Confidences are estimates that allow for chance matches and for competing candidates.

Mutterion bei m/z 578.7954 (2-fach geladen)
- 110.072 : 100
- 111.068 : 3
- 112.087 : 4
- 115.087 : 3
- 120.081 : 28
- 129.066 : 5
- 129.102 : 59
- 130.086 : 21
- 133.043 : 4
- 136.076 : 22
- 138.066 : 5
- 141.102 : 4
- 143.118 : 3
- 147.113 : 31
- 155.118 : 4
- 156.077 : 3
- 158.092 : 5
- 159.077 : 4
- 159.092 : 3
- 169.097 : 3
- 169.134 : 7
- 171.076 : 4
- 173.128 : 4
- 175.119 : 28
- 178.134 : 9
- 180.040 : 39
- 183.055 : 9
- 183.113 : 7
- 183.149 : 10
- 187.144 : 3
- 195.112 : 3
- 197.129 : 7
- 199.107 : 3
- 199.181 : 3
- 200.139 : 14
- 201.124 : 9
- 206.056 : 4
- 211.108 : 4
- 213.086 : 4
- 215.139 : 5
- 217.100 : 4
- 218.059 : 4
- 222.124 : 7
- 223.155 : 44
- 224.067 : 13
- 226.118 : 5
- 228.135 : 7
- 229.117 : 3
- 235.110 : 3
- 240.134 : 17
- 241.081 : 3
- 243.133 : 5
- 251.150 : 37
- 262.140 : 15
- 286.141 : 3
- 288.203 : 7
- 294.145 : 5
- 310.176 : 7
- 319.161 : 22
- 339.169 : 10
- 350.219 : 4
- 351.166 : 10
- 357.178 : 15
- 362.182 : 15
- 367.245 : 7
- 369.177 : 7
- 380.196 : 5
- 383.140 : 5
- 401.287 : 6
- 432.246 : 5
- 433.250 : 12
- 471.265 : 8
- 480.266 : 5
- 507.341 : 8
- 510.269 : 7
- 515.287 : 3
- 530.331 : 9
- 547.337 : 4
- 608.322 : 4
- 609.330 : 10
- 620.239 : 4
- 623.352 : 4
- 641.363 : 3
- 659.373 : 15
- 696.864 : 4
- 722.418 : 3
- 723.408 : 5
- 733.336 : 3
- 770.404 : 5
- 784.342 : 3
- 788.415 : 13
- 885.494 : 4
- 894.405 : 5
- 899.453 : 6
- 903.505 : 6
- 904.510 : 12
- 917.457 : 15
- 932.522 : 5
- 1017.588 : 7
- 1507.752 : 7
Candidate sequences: {"[Gln->pyro-Glu]-QKEEEELLR": "99%"}
Theoretical neutral mass: 1155.5772 Da | Precursor mass error: -0.8 ppm | Share of listed intensity explained: 16% | Cleavages seen: 7 of 8 | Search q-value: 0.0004 | Observed mass: 1155.576 Da
Ions assigned: 112.087 imm. R-NH3, 158.092 y1-NH3, 175.119 y1, 222.124 b2-H2O, 240.134 b2, 288.203 y2, 351.166 b3-H2O, 369.177 b3, 401.287 y3, 530.331 y4, 641.363 y5-H2O, 659.373 y5, 770.404 y6-H2O, 788.415 y6, 899.453 y7-H2O, 917.457 y7

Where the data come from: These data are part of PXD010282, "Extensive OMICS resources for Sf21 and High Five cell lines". Species listed for the study: Spodoptera frugiperda and Trichoplusia ni. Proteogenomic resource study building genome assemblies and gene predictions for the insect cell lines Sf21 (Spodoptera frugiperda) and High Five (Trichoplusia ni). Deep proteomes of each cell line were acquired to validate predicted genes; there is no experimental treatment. The sample: strain: Sf21; material: cells; extract: tryptic peptides, high pH reversed-phase prefractionated; method: MaxQuant Andromeda peak list, HCD FTMS. Protease used: trypsin. Fragment m/z values are singly charged equivalents where a charge could be assigned, and as recorded otherwise.